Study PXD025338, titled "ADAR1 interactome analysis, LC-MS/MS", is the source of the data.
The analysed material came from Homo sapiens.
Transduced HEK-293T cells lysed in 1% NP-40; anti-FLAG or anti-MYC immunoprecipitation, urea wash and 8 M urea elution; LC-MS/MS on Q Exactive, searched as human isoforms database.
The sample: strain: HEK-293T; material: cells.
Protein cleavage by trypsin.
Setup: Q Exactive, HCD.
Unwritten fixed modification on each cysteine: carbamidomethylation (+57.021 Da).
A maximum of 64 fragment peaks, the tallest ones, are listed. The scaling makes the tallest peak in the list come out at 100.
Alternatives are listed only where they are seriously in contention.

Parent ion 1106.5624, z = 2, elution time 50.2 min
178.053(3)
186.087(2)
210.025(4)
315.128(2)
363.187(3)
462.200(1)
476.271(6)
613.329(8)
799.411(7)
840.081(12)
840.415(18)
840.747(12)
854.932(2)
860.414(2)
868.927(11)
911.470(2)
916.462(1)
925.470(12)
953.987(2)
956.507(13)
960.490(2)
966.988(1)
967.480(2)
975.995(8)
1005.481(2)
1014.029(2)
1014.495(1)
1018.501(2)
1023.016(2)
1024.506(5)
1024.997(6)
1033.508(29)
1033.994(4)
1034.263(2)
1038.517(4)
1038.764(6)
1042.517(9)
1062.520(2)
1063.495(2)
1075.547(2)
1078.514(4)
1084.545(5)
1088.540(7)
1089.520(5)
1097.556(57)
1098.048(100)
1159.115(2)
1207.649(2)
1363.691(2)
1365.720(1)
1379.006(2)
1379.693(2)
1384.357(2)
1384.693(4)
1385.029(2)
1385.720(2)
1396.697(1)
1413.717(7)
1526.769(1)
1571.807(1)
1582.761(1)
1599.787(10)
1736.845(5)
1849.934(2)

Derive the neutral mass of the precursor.
The expression (m/z − 1.00728) × 2 evaluates to 2211.110 Da.

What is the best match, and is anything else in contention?
QGDVYRQGTTPPIWHLTDK
Probability: 99%

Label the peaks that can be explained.
* 363.187 = y3
* 476.271 = y4
* 613.329 = y5
* 799.411 = y6
* 1207.649 = y10
* 1365.720 = y12
* 956.507 = y16++
* 1014.029 = y17++
* 186.087 = b2
* 1005.481 = b9
* 1413.717 = b13
* 1599.787 = b14
* 1736.845 = b15
* 868.927 = b15++
* 1849.934 = b16
* 925.470 = b16++
* 975.995 = b17++
* 1033.508 = b18++
* 1396.697 = b13-NH3
* 1582.761 = b14-NH3
* 860.414 = b15-NH3++
* 916.462 = b16-H2O++
* 966.988 = b17-H2O++
* 967.480 = b17-NH3++
* 1024.506 = b18-H2O++
* 1024.997 = b18-NH3++
* 1385.720 = a13
* 1097.556 = parent-H2O++
* 1098.048 = parent-NH3++

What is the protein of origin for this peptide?
Double-stranded RNA-specific adenosine deaminase (ADAR, P55265), residues 340 to 358.

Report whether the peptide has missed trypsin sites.
Number missed: 1, directly after R6.